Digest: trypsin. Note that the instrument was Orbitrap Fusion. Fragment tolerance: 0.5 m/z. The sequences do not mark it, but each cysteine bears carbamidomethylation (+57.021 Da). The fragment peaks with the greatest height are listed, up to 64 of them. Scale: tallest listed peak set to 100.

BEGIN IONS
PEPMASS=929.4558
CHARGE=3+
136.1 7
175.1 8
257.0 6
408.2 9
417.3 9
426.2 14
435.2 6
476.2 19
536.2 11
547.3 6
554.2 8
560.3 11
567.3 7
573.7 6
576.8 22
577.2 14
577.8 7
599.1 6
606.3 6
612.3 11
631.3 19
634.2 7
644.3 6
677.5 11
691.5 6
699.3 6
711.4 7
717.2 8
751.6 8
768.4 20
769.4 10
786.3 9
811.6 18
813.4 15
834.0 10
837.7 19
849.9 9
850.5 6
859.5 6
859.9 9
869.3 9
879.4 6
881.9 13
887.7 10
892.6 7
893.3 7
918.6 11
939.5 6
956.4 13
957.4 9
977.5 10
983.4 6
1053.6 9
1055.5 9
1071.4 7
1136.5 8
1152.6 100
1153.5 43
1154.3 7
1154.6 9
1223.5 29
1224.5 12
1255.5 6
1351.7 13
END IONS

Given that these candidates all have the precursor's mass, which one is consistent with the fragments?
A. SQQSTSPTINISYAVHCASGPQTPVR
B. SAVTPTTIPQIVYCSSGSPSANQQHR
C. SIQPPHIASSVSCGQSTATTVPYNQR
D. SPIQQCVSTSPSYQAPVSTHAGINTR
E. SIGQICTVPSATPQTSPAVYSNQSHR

The answer is SPIQQCVSTSPSYQAPVSTHAGINTR, option D. Per candidate, the matched b and y ions number 1 for A, 2 for B, 7 for C, 18 for D and 4 for E.

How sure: 99%
Marked peaks: 1152.6 (y11) | 1153.5 (y11 isotope) | 1223.5 (y12) | 576.8 (y11^2+) | 768.4 (y7) | 631.3 (y6) | 813.4 (b7) | 426.2 (b4) | 956.4 (y9) | 1351.7 (y13) | 1224.5 (y12 isotope) | 560.3 (y5) | 612.3 (y12^2+) | 536.2 (b5-18) | 769.4 (y7 isotope) | 957.4 (y9 isotope) | 869.3 (y8) | 1055.5 (y10) | 849.9 (y16^2+) | 408.2 (b4-18) | 554.2 (b5) | 175.1 (y1) | 136.1 (immonium Y) | 1071.4 (b10-17) | 1255.5 (b12-17) | 939.5 (y9-17) | 983.4 (b9-18) | 435.2 (y8^2+)